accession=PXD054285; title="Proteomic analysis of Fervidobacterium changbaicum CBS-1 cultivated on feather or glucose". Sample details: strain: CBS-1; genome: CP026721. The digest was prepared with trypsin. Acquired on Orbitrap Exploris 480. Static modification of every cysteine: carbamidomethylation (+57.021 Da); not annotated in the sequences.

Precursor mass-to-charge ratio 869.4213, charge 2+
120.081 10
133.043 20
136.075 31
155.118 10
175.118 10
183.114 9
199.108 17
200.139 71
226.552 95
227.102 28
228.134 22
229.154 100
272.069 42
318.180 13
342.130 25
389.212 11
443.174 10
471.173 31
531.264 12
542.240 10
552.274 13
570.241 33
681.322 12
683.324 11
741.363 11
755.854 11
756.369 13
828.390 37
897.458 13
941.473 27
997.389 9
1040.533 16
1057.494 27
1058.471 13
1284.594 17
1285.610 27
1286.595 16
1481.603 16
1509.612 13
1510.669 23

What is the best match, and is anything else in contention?
NLPEDEVIFEYANGK
Estimated confidence: high

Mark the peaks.
200.14 (a(2)); 828.39 (y(7)); 570.24 (int PEDEV); 471.17 (int PEDE); 136.08 (Imm-Y); 941.47 (y(8)); 342.13 (int PED); 228.13 (b(2)); 1284.59 (y(11)); 1040.53 (y(9)); 318.18 (y(3)); 552.27 (y(5)); 681.32 (y(6)); 389.21 (y(4)); 755.85 (y(13)²⁺); 683.32 (int PEDEVI); 120.08 (Imm-F)

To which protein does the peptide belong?
Beta sliding clamp (dnaN, A0ABX5QS69), residues 82 to 96.